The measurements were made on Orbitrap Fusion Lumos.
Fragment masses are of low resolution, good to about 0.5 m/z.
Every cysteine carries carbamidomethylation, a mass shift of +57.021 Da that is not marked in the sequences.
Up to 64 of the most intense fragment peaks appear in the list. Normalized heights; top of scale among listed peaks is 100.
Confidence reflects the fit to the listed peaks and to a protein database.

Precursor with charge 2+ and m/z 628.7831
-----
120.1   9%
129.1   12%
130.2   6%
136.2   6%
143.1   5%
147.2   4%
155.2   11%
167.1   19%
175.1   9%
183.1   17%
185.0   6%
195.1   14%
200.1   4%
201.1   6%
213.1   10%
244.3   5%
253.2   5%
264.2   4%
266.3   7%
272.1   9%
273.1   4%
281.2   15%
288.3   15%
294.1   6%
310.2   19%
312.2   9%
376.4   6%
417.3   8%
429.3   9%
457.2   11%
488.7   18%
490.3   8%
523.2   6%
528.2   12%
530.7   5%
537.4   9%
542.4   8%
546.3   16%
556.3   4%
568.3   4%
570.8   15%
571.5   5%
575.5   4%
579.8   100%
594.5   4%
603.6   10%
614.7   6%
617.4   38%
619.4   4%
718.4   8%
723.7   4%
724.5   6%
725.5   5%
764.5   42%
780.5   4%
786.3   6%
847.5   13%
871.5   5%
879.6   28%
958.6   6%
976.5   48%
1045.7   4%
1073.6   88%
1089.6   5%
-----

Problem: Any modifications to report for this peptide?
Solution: Yes, as follows: phosphorylation on S2.

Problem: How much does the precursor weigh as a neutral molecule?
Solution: With 1.00728 as the proton mass, (m/z − 1.00728) × 2 = 1255.552 Da.

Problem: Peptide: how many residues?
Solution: 10 residues long.

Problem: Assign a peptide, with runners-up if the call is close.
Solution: LS[Phospho]PDFAEELR (0.99)

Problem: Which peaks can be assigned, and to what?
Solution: {"immonium F": 120.1, "y(1)": 175.1, "b(2)-H3PO4": 183.1, "a(2)": 253.2, "b(2)-NH3": 264.2, "b(2)": 281.2, "y(2)": 288.3, "y(3)": 417.3, "y(8)(2+)": 488.7, "b(5)-H3PO4": 542.4, "y(4)": 546.3, "precursor-H3PO4(2+)": 579.8, "y(5)": 617.4, "y(6)": 764.5, "b(8)-H3PO4": 871.5, "y(7)": 879.6, "y(8)-H2O": 958.6, "y(8)": 976.5, "y(9)-H3PO4": 1045.7}

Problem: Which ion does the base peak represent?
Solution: Peak at m/z 579.8, assigned precursor-H3PO4(2+): the whole peptide after loss of phosphoric acid.